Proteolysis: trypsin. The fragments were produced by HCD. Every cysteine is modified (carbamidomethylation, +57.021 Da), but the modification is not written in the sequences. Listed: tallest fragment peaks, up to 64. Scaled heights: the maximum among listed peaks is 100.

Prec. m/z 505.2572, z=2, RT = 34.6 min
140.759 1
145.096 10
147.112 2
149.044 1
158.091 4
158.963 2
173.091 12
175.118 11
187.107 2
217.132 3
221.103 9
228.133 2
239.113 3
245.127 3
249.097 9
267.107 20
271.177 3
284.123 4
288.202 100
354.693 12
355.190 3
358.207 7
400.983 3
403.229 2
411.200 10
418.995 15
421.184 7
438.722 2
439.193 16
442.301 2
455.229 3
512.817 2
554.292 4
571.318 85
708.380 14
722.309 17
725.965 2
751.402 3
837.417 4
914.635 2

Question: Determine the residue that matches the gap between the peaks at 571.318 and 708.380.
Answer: The match is histidine (H): gap 137.062, residue mass 137.059.

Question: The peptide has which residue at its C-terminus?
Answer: That is arginine (R).

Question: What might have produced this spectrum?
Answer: TAEHPADIR (confidence 0.99)

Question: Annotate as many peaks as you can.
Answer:
m/z 175.118: y1
m/z 288.202: y2
m/z 403.229: y3
m/z 571.318: y5
m/z 708.380: y6
m/z 354.693: y6²⁺
m/z 837.417: y7
m/z 173.091: b2
m/z 439.193: b4
m/z 722.309: b7
m/z 158.091: y1-NH3
m/z 271.177: y2-NH3
m/z 554.292: y5-NH3
m/z 284.123: b3-H2O
m/z 421.184: b4-H2O
m/z 145.096: a2
m/z 411.200: a4
m/z 239.113: EH-CO internal
m/z 249.097: EH-H2O internal
m/z 267.107: EH internal

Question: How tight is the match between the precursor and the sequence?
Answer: The error is +1.0 ppm relative to the theoretical m/z of 505.2567.

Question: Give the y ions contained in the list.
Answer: y1, y2, y3, y5, y6 and y7.

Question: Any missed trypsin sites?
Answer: Missed sites: 0.

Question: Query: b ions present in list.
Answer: b2, b4 and b7.